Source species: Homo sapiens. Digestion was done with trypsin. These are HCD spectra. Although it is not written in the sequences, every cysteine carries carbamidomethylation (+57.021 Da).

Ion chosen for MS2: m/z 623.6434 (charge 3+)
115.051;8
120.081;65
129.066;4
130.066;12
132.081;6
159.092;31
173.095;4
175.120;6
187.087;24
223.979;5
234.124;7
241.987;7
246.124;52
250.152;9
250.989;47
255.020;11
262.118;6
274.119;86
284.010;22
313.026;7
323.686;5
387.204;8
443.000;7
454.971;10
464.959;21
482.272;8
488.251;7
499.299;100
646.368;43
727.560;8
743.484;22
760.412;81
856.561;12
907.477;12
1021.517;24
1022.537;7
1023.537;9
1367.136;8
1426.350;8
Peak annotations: 175.12 y1; 499.30 y4; 250.15 y4(2+); 646.37 y5; 323.69 y5(2+); 760.41 y6; 907.48 y7; 1021.52 y8; 274.12 b2; 387.20 b3; 488.25 b4; 482.27 y4-NH3; 246.12 a2; 234.12 internal-NF-CO; 262.12 internal-NF; 120.08 immonium F; 159.09 immonium W
Best hit: SWLTSSWNFNFPNIR
Estimated probability: 99%
Calculated monoisotopic mass: 1867.9006 Da
Precursor mass error: +4.2 ppm
Cleavages seen: 9 of 14
Species: Homo sapiens